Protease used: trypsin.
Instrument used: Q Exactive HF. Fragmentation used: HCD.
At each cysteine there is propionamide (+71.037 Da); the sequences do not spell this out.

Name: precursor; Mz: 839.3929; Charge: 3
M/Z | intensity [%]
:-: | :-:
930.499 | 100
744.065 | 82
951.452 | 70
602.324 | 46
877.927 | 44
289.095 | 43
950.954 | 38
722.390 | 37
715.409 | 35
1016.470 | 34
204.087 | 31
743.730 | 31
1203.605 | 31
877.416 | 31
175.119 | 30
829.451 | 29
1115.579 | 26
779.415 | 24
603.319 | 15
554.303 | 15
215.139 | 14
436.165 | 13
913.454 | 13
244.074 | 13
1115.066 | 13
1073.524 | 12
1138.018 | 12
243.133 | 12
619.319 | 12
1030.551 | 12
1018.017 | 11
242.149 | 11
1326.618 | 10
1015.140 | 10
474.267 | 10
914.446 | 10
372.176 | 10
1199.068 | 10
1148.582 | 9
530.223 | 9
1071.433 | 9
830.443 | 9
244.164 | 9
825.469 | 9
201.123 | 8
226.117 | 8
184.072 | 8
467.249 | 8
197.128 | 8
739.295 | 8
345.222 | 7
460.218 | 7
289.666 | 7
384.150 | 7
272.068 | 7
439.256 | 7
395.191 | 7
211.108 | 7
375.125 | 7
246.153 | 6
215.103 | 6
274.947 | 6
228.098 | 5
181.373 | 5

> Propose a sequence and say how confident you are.
CNFYDNKDLECVTNLQEVAR 0.99

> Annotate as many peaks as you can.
{"175.119": "y1", "246.153": "y2", "345.222": "y3", "474.267": "y4", "602.324": "y5", "715.409": "y6", "829.451": "y7", "930.499": "y8", "1203.605": "y10", "289.095": "b2", "436.165": "b3", "950.954": "y16-NH3^2+", "272.068": "b2-NH3", "951.452": "y16-NH3^2+ M+1"}